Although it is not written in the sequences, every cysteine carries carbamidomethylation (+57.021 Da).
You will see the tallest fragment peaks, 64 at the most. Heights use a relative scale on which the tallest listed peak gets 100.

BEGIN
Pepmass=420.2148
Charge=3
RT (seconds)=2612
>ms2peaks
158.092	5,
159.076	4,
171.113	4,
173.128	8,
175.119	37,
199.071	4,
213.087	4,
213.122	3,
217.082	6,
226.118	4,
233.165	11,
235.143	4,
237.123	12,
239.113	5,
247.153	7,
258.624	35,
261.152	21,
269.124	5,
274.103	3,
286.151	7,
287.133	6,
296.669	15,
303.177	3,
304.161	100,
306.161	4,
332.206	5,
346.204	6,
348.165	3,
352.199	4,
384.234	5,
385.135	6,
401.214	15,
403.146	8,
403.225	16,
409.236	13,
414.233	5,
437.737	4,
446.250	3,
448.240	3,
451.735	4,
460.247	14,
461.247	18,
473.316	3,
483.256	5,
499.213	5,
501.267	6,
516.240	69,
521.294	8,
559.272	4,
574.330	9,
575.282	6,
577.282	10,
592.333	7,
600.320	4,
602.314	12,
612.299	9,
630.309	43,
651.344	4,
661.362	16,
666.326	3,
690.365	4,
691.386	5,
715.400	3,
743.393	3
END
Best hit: KVGESEIPDER
Posterior probability: 0.99
Modified residues: none
Theoretical neutral mass: 1257.6201 Da
Precursor error: +2.0 ppm
Intensity explained: 55%
Bond coverage: 6 of 10
From protein: site-specific DNA-methyltransferase (adenine-specific) (hsdM, Q5LPW6)
Stretches of unproven order: K1-E4, P8-D9
Assignments: y1 = 175.119 | y2 = 304.161 | y4 = 516.240 | y4++ = 258.624 | b4 = 414.233 | b5 = 501.267 | b6 = 630.309 | b7 = 743.393 | y1-NH3 = 158.092 | y2-H2O = 286.151 | y2-NH3 = 287.133 | y4-NH3 = 499.213 | y5-H2O++ = 306.161 | b5-H2O = 483.256 | b6-H2O = 612.299 | a6 = 602.314 | a7 = 715.400 | internal ES-H2O = 199.071 | internal PD = 213.087 | internal ES = 217.082 | internal GES = 274.103 | internal GESE = 403.146

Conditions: Species in the dataset: Alteromonas macleodii and Ruegeria pomeroyi DSS-3. Protease for the digest: trypsin. The data come from Orbitrap Fusion.